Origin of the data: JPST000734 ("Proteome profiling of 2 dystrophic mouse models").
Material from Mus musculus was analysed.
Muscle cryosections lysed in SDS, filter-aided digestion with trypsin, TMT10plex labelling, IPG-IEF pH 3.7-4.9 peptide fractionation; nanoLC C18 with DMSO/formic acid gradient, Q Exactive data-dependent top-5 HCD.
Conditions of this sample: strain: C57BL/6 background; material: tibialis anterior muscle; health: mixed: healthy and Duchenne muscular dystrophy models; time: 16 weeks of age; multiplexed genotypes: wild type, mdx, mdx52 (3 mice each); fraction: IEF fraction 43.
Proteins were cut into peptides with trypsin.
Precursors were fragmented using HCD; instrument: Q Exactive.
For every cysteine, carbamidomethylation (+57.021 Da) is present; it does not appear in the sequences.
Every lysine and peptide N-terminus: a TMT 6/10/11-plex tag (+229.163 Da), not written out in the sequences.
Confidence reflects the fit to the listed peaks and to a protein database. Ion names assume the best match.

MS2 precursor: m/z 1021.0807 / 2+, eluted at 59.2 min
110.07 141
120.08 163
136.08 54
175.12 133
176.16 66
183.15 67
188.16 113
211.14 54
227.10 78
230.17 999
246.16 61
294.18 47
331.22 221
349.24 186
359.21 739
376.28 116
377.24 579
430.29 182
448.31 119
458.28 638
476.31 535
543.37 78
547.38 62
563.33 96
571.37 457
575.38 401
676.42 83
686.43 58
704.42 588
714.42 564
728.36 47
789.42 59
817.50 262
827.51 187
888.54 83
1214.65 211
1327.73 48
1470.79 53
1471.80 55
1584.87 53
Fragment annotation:
ion	m/z
y1 +R	175.12
y4 +LFQ	563.33
y6 +PE	789.42
y10	1214.65
y11 +L	1327.73
y12 +E(+14.02)	1470.79
b1 +E	359.21
b2 +V	458.28
b3 +I	571.37
b4 +E(+14.02)	714.42
b5 +L	827.51
a1	331.22
a2	430.29
a3	543.37
a4	686.43
int LP-CO	183.15
int LP	211.14
int PE	227.10
immonium F	120.08
tag ion	230.17
y12 iso1	1471.80
Call: EVIE(+14.02)LPLTNPELFQR, 0.90
Modifications: methylation on E4 | Chemical formula: C91[13C]4H154N21[15N]O27 | Explained intensity: 59% | Cleavages seen: 8 of 14 | From protein: 26S proteasome regulatory subunit 10B (Psmc6, P62334) | Neutral mass: 2040.147 Da | Order not fixed by the main ion series: P6-N9, P10-E11, L12-Q14